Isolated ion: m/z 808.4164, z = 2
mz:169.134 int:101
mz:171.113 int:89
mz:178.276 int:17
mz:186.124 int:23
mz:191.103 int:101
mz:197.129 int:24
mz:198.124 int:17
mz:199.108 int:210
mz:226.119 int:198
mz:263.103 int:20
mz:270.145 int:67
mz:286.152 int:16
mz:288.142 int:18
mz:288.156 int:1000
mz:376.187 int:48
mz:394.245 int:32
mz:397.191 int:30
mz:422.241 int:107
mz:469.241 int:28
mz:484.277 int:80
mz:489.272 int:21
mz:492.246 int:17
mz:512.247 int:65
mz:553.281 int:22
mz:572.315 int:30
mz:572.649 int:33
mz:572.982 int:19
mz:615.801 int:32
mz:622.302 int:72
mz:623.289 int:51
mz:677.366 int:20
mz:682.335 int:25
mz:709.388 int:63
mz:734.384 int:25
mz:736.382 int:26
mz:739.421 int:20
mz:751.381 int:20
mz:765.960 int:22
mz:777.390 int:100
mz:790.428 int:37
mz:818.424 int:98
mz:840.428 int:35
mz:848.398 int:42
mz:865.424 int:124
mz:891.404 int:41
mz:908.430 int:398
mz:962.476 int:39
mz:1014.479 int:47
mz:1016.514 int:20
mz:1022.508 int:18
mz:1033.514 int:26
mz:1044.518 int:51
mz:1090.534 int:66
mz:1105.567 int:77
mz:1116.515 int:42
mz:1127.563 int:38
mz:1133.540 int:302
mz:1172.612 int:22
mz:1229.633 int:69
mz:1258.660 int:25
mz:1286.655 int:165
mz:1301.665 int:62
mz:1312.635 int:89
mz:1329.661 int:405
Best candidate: FDLLIC[Carbamidomethyl]DEGHRLK [90%]
Error: -0.3 ppm
Explained intensity: 4%
Bonds covered: 5 of 12
Protein match: DNA repair and recombination protein RAD54B (RAD54B, Q9Y620)
Species: Homo sapiens
Neutral mass: 1614.818 Da
Order taken from the database: F1-D2, C6-D7, E8-K13
Peak labels: 263.103 = b2, 376.187 = b3, 489.272 = b4, 677.366 = y11++, 739.421 = y6, 1014.479 = y8, 1127.563 = y9

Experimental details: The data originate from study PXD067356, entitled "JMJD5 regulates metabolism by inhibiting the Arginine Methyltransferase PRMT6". Species listed for the study: Homo sapiens and Mus musculus. The sample was digested using trypsin. The spectra come from Orbitrap Fusion Lumos, and fragmentation was by HCD.